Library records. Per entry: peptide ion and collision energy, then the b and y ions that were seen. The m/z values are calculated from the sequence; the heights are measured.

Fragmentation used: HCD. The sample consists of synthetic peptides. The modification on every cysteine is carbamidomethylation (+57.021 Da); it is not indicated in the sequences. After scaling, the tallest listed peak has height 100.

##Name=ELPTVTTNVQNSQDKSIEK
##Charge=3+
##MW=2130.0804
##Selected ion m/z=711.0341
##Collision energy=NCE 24
ProductMz  norm. int.  assignment
243.1339  17  b2
695.3521  3  y12++
745.8759  17  y13++
796.3997  73  y14++
845.9340  33  y15++
896.4578  27  y16++
944.9842  100  y17++

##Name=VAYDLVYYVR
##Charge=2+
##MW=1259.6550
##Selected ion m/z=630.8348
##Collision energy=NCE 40
ProductMz  norm. int.  assignment
171.1128  46  b2
175.1190  65  y1
274.1874  12  y2
334.1761  3  b3
437.2507  25  y3
449.2031  9  b4
562.2871  4  b5
600.3140  100  y4
699.3824  86  y5
812.4665  91  y6
927.4935  72  y7
1090.5568  55  y8
1161.5939  27  y9

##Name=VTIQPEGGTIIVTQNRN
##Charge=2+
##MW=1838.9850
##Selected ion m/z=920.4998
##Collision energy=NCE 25
ProductMz  norm. int.  assignment
201.1234  12  b2
314.2074  5  b3
403.2048  6  y3
442.2660  35  b4
531.2634  7  y4
632.3110  26  y5
668.3614  4  b6
699.8704  74  y13++
731.3795  22  y6
763.8997  22  y14++
782.4043  2  b8
820.4418  9  y15++
844.4636  19  y7
883.4520  3  b9
957.5476  7  y8
996.5360  3  b10
1058.5953  4  y9
1109.6201  5  b11
1115.6167  7  y10
1172.6382  14  y11
1208.6885  4  b12
1301.6808  6  y12
1398.7335  100  y13
1526.7921  4  y14

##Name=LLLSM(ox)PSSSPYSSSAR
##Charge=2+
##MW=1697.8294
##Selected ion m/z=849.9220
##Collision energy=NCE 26
ProductMz  norm. int.  assignment
227.1754  18  b2
333.1881  2  y3
340.2595  7  b3
420.2201  2  y4
427.2915  6  b4
471.2198  2  y9++
507.2521  2  y5
563.2622  12  y11++
574.3269  15  b5
636.7799  10  y12++
680.2959  5  y13++
736.8380  14  y14++
767.3682  14  y7
793.3799  3  y15++
854.4003  8  y8
932.4758  1  b9
941.4323  6  y9
1028.4644  5  y10
1125.5171  100  y11
1272.5525  7  y12
1359.5845  9  y13
1472.6686  2  y14

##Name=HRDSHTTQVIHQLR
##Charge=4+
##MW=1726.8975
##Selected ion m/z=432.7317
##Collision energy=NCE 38
ProductMz  norm. int.  assignment
175.1190  51  y1
205.1008  6  b3++
277.1639  28  y4++
288.2030  24  y2
317.1462  18  b5++
367.6701  15  b6++
409.1942  61  b3
416.2616  61  y3
418.1939  17  b7++
482.2232  31  b8++
496.2263  11  b4
531.7574  7  b9++
553.3205  100  y4
633.2852  15  b5
666.4045  37  y5
765.4730  14  y6
893.5316  6  y7